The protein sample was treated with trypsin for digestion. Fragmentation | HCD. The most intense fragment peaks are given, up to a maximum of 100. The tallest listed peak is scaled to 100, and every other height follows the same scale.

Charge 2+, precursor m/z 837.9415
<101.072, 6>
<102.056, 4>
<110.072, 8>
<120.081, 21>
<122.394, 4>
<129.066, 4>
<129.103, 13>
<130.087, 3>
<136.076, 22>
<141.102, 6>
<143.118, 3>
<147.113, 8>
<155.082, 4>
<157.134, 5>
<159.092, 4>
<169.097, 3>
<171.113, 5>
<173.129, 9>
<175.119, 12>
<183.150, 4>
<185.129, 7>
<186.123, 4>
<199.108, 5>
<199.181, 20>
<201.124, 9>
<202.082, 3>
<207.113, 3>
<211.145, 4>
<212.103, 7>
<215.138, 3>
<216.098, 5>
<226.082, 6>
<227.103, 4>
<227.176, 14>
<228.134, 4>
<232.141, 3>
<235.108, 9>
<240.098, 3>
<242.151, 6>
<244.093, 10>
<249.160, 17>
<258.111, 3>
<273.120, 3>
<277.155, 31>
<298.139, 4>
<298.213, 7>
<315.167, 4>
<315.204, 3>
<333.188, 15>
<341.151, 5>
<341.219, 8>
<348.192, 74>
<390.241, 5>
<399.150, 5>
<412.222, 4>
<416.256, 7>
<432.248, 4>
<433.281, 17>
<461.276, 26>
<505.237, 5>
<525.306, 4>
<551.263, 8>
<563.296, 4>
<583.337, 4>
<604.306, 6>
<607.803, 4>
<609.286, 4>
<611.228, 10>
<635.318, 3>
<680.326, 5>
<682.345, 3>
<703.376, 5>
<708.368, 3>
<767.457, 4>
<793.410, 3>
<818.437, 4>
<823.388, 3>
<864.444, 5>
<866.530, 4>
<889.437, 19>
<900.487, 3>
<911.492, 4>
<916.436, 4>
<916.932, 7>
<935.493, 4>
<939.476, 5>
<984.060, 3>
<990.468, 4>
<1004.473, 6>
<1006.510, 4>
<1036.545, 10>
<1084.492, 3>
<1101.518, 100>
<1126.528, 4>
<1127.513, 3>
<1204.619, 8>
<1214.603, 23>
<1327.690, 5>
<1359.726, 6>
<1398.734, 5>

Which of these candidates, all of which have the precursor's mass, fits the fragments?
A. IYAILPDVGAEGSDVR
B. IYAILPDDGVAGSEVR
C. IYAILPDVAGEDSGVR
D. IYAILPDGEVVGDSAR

Option D.

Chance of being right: 99%
Assignments:
102.056,E immonium
136.076,Y immonium
157.134,int AI-CO
175.119,y1
183.150,int LP-CO
185.129,int AI
199.181,int IL-CO
207.113,int YA-CO
211.145,int LP
227.176,int IL
235.108,int YA
249.160,a2
277.155,b2
298.213,int AIL
333.188,y3
348.192,b3
399.150,int PDGE
433.281,a4
461.276,b4
505.237,y5
551.263,y11++
604.306,y6
607.803,y12++
703.376,y7
889.437,y9
1004.473,y10
1084.492,y11-NH3
1101.518,y11
1214.603,y12
1327.690,y13
1398.734,y14